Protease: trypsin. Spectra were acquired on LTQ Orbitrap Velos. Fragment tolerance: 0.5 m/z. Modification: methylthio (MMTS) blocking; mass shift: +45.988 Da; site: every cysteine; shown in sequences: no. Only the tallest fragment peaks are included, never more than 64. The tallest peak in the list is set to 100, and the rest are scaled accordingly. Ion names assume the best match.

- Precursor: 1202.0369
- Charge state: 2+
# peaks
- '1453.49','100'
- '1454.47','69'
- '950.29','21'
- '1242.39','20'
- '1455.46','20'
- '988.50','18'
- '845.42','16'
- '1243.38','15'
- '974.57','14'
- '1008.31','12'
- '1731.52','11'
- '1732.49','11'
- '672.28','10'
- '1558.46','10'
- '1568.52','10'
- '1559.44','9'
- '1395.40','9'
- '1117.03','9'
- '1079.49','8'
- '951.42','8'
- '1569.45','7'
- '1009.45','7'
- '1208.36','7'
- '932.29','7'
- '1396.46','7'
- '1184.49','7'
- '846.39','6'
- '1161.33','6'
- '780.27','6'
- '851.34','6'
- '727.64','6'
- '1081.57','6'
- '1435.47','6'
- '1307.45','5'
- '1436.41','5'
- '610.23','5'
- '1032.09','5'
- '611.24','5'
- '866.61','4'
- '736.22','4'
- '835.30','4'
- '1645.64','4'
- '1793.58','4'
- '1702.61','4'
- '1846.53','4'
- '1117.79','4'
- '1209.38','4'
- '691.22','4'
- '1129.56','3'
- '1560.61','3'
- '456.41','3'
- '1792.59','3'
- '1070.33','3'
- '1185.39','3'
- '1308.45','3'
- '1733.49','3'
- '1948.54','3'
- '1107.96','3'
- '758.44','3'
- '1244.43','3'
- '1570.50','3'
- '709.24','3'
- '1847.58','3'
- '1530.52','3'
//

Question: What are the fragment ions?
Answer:
- 672.28: b7
- 835.30: b8
- 845.42: y7
- 846.39: y7 isotope
- 932.29: b9-18
- 950.29: b9
- 951.42: b9 isotope
- 974.57: y16^2
- 1008.31: y8
- 1009.45: y8 isotope
- 1117.03: y19^2
- 1161.33: b11
- 1242.39: y10
- 1243.38: y10 isotope
- 1395.40: b13
- 1396.46: b13 isotope
- 1435.47: y12-18
- 1453.49: y12
- 1454.47: y12 isotope
- 1530.52: a14
- 1558.46: b14
- 1559.44: b14 isotope
- 1568.52: y13
- 1569.45: y13 isotope
- 1645.64: b15
- 1731.52: y14
- 1732.49: y14 isotope
- 1792.59: b16
- 1793.58: b16 isotope
- 1846.53: y15
- 1847.58: y15 isotope

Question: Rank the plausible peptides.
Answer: VAAVDTDYDPNPHYSFSYDVK [secure, 99%]

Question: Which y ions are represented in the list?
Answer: y7, y8, y10, y12, y13, y14, y15, y16 and y19.

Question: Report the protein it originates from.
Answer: Cuticle protein (BEMITA_LOCUS4199, A0A9P0A5W6), residues 149 to 169.

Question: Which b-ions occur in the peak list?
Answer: b7, b8, b9, b11, b13, b14, b15 and b16.

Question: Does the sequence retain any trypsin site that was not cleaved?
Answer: None were missed.